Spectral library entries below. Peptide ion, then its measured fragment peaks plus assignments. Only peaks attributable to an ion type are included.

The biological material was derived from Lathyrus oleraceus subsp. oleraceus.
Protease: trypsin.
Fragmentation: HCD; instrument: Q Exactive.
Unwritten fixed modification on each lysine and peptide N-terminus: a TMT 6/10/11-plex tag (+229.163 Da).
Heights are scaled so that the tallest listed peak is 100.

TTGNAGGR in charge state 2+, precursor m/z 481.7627
112.087	15	imm. R-NH3
158.092	30	y1-NH3
175.119	33	y1
215.114	9	y2-NH3
230.170	100	intact tag
232.140	4	y2
255.108	4	TGN-H2O internal
272.135	8	y3-NH3
273.119	6	TGN internal
289.162	4	y3
303.223	6	a1
331.217	10	b1
343.172	4	y4-NH3
344.155	4	TGNA internal
360.200	5	y4
432.265	6	b2
457.215	5	y5-NH3
489.286	10	b3
531.262	7	y6
575.337	7	a4
603.330	24	b4
632.312	9	y7
646.372	5	a5
674.367	4	b5
731.387	6	b6
Confidence: firm, 99%

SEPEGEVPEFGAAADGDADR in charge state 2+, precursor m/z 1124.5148
112.087	10	imm. R-NH3
120.081	5	imm. F
158.092	16	y1-NH3
175.119	99	y1
187.071	14	EG internal
199.108	19	EP-CO internal
209.092	5	EP-H2O internal
227.102	32	EP internal
230.170	85	intact tag
273.119	12	y2-NH3
276.134	5	FGA internal
284.124	11	PEG internal
288.082	6	DGD internal
289.207	25	a1
290.146	6	y2
317.202	55	b1
344.156	8	y3-NH3
347.172	5	FGAA internal
359.119	11	ADGD internal
361.182	100	y3
374.170	10	PEF internal
413.167	24	EPEG internal
418.249	79	a2
428.234	11	b2-H2O
431.192	7	PEFG internal
446.245	97	b2
502.229	5	PEFGA internal
533.232	90	y5
543.300	6	b3
573.268	5	PEFGAA internal
631.233	4	y6-NH3
644.345	11	a4
672.340	24	b4
729.360	18	b5
790.331	5	y8
830.411	32	a6
858.405	73	b6
918.390	10	y10
929.475	8	a7
957.476	15	b7
1065.456	9	y11
1194.499	4	y12
1291.555	16	y13
Confidence: firm, 99%

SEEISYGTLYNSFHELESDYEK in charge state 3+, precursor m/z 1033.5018
110.072	100	imm. H
120.081	27	imm. F
136.076	72	imm. Y
202.082	9	NS internal
215.139	7	TL internal
230.170	98	intact tag
239.113	10	HE-CO internal
267.109	20	HE internal
278.113	8	YN internal
285.134	9	FH internal
317.202	12	b1
372.165	6	SFH internal
376.275	56	y1
446.245	25	b2
478.231	7	LYNS internal
505.317	17	y2
547.291	13	a3
575.287	68	b3
660.377	13	a4
668.381	43	y3
688.371	51	b4
757.393	23	b5-H2O
775.404	41	b5
783.411	12	y4
870.434	13	y5
910.478	8	a6
938.468	15	b6
995.489	34	b7
999.482	18	y6
1078.526	22	b8-H2O
1096.537	34	b8
1112.567	13	y7
1113.574	14	y7 isotope
1209.622	11	b9
1241.609	9	y8
1242.614	13	y8 isotope
Confidence: firm, 99%